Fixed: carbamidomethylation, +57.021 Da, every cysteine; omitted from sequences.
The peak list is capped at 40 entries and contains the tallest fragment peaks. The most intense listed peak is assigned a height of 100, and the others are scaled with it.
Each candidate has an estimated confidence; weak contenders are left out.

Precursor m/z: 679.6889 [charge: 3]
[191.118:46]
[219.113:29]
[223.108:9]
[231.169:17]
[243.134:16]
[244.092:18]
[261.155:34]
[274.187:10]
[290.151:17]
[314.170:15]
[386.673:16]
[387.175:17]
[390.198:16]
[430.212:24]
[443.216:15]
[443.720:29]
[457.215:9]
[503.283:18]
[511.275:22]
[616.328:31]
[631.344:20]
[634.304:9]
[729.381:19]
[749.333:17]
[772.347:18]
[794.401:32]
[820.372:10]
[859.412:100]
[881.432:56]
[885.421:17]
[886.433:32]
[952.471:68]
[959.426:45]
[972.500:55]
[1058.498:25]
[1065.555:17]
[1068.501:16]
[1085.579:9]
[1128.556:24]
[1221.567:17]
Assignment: KDTGTIQDLLASYQLENK (near certain)
Monoisotopic mass: 2036.0426 Da
Bonds covered: 10 of 17
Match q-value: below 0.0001
Protein: Sulfur carrier protein ThiS (thiS, O31617)
Position in protein: 13-30
Species: Bacillus subtilis
Measured neutral mass: 2036.045 Da
Order not fixed by the main ion series: K1-I6, Q7-D8, N17-K18
Peak assignments: b8 at 859.412; y8 at 952.471; y7 at 881.432; b9 at 972.500; y2 at 261.155; y6 at 794.401; b6 at 616.328; b8++ at 430.212; y5 at 631.344; QD internal at 244.092; y4 at 503.283; y9 at 1065.555; LE internal at 243.134; y3 at 390.198; b10 at 1085.579

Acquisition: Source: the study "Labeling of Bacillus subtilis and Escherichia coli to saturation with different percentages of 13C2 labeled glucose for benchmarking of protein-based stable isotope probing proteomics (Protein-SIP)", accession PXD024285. Species in the dataset: Escherichia coli and Bacillus subtilis subsp. subtilis 6051-HGW. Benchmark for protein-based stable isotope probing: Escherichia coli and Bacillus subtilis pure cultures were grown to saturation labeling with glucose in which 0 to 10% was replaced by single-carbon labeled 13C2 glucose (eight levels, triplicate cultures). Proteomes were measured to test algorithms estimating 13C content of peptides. The sample: strain: ATCC 6051; material: cells; medium: Bacillus minimal medium with glucose; treatment: glucose-2-13C labeling; dose: 0% 13C2 glucose (natural abundance). Protease: trypsin. Which instrument and fragmentation? Q Exactive Plus and HCD.